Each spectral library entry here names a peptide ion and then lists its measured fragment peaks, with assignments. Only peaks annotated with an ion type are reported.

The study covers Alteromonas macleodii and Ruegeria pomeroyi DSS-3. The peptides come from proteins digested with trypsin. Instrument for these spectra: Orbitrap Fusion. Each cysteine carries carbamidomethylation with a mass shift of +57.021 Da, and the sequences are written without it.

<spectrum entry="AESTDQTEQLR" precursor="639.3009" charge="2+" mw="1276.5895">
<x>158.092 161.092 171.076 173.092 175.119 189.087 201.087 217.082 244.092 270.107 288.119 288.203 371.155 416.261 545.309 646.352 757.388 774.409 889.437 990.483 1077.519</x>
<intensity>0.120 0.137 0.197 0.949 0.714 0.159 1.000 0.145 0.130 0.158 0.120 0.196 0.059 0.269 0.345 0.729 0.244 0.691 0.788 0.430 0.899</intensity>
<assignment>"y1-NH3" "internal-ST-CO" "internal-ST-H2O" "a2" "y1" "internal-ST" "b2" "internal-ES" "internal-DQ" "b3-H2O" "b3" "y2" "b4-H2O" "y3" "y4" "y5" "y6-NH3" "y6" "y7" "y8" "y9"</assignment>
</spectrum>
Match confidence: 0.99

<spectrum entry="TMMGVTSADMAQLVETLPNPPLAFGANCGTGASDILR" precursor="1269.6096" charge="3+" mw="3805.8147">
<x>175.119 184.108 205.100 212.102 233.094 282.180 288.202 308.196 379.233 389.183 401.287 421.156 444.230 516.314 519.294 520.226 526.304 590.329 603.346 731.407 860.423 889.469 894.363 900.439 908.952 1014.500 1025.412 1049.500 1071.048 1078.431 1096.448 1163.547 1224.500 1234.588 1291.601 1319.577 1337.590 1418.644 1436.638 1438.668 1509.709 1622.785 1719.840 1816.899 2010.971 2028.004</x>
<intensity>0.073 0.026 0.042 0.150 0.067 0.027 0.038 0.079 0.102 0.041 0.100 0.027 0.028 0.025 0.027 0.066 0.038 0.030 0.054 0.065 0.043 0.080 0.049 0.050 1.000 0.167 0.027 0.063 0.026 0.039 0.037 0.102 0.076 0.048 0.218 0.045 0.073 0.030 0.027 0.185 0.129 0.033 0.137 0.232 0.034 0.297</intensity>
<assignment>"y1" "internal-PN-CO" "a2" "internal-PN" "b2" "internal-PLA" "y2" "internal-PPL" "internal-PPLA" "internal-MGVT" "y3" "b4" "internal-MAQL" "y4" "internal-PNPPL" "b5" "internal-PPLAF" "internal-PNPPLA" "y5" "y7" "y17(2+)" "y9" "b9" "y18-NH3(2+)" "y18(2+)" "y20(2+)" "b10" "y10" "y21(2+)" "b11-H2O" "b11" "y11" "b12" "y12" "y13" "b13-H2O" "b13" "b14-H2O" "b14" "y14" "y15" "y16" "y17" "y18" "y20-NH3" "y20"</assignment>
</spectrum>
Match confidence: 0.99

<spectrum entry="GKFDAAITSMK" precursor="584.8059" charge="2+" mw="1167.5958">
<x>157.133 159.076 169.097 185.128 186.123 187.071 187.144 197.128 215.139 258.108 263.105 278.153 315.181 333.192 334.139 365.184 371.192 405.176 448.220 466.233 519.259 556.293 579.317 590.294 650.354 703.377 721.390 836.418 965.477 983.486</x>
<intensity>0.061 0.075 0.239 0.063 0.945 0.228 0.139 0.120 0.107 0.159 0.108 0.200 0.282 0.327 0.187 0.506 0.079 0.205 0.123 0.613 0.065 0.076 0.212 0.091 0.232 0.065 0.399 0.663 0.072 1.000</intensity>
<assignment>"internal-AI-CO" "internal-DA-CO" "b2-NH3" "internal-AI" "b2" "internal-DA" "internal-IT-CO" "internal-IT-H2O" "internal-IT" "internal-DAA" "internal-FD" "y2" "b3-H2O" "b3" "internal-FDA" "y3" "internal-DAAI" "internal-FDAA" "b4" "y4" "b5" "y10(2+)" "y5" "b6" "y6" "b7" "y7" "y8" "y9-H2O" "y9"</assignment>
</spectrum>
Match confidence: 0.99